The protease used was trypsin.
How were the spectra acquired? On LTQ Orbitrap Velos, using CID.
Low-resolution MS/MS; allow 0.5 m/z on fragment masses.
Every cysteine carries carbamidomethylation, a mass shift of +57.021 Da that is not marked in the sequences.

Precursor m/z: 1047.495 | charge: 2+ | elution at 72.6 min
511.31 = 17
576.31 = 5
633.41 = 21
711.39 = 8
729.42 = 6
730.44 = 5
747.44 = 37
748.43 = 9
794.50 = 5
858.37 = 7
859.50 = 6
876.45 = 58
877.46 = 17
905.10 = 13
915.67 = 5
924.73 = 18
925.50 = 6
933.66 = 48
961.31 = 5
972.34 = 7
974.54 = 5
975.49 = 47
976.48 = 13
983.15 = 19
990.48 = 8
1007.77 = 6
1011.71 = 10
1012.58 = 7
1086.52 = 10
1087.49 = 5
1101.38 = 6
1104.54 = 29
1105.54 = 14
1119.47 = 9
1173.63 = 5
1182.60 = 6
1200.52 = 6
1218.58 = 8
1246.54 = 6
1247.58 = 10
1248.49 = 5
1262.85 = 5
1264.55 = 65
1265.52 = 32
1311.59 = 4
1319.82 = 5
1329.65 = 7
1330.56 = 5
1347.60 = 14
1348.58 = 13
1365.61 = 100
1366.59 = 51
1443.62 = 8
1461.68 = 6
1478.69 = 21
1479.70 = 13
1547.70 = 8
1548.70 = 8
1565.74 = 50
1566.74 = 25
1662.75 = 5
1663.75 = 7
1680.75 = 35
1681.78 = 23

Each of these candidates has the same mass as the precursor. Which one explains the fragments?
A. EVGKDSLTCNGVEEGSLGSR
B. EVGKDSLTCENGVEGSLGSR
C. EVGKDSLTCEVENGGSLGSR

EVGKDSLTCEVENGGSLGSR, listed as C.

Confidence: 0.99
Assigned peaks: 511.31 [b5-18]; 576.31 [y6]; 633.41 [y7]; 711.39 [b7-18]; 729.42 [b7]; 747.44 [y8]; 748.43 [y8 isotope]; 858.37 [y9-18]; 876.45 [y9]; 877.46 [y9 isotope]; 905.10 [y17^2]; 933.66 [y18^2]; 972.34 [b9-18]; 975.49 [y10]; 976.48 [y10 isotope]; 983.15 [y19^2]; 990.48 [b9]; 1086.52 [y11-18]; 1101.38 [b10-18]; 1104.54 [y11]; 1105.54 [y11 isotope]; 1119.47 [b10]; 1200.52 [b11-18]; 1218.58 [b11]; 1246.54 [y12-18]; 1247.58 [y12-17]; 1248.49 [y12-17 isotope]; 1264.55 [y12]; 1265.52 [y12 isotope]; 1329.65 [b12-18]; 1347.60 [b12]; 1365.61 [y13]; 1366.59 [y13 isotope]; 1443.62 [b13-18]; 1478.69 [y14]; 1479.70 [y14 isotope]; 1547.70 [y15-18 or a15]; 1565.74 [y15]; 1566.74 [y15 isotope]; 1663.75 [y16-17]; 1680.75 [y16]; 1681.78 [y16 isotope]